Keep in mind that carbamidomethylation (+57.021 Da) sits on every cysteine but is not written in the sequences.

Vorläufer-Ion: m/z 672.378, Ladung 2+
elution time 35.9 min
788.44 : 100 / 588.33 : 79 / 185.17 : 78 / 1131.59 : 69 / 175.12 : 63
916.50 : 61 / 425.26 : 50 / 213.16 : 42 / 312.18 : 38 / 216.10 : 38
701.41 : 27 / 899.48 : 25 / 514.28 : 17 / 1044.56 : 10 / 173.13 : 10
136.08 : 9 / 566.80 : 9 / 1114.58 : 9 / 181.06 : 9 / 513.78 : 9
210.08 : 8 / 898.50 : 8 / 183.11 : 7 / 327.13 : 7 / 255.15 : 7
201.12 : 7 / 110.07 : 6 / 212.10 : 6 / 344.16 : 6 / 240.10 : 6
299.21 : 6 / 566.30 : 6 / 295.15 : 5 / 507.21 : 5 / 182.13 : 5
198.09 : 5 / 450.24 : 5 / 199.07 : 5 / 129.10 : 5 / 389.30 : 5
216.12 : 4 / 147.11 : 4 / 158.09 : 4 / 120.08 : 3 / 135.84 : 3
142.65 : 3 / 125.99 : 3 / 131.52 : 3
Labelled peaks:
- 110.07: Imm-H
- 136.08: Imm-Y
- 158.09: y1-17
- 173.13: int. LS-28
- 175.12: y1
- 183.11: int. LS-18
- 185.17: a2
- 198.09: int. SQ-18
- 201.12: int. LS
- 213.16: b2
- 216.10: int. SQ
- 295.15: y2-17
- 312.18: y2
- 344.16: int. SQQ
- 425.26: y3
- 450.24: y7-17^2+
- 513.78: y8-18^2+
- 514.28: y8-17^2+
- 566.30: y9^2+
- 588.33: y4
- 701.41: y5
- 788.44: y6
- 898.50: y7-18
- 899.48: y7-17
- 916.50: y7
- 1044.56: y8
- 1114.58: y9-17
- 1131.59: y9
Proposed peptide: VLSQQSLYLHR (0.99)
Modified residues: none
Formula: C60H98N18O17
Theoretical neutral mass: 1342.7357 Da
Share of listed intensity explained: 88%
Cleavages seen: 9 of 10
Observed mass: 1342.741 Da

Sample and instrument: The sample comes from Homo sapiens. The experiment used HCD for fragmentation.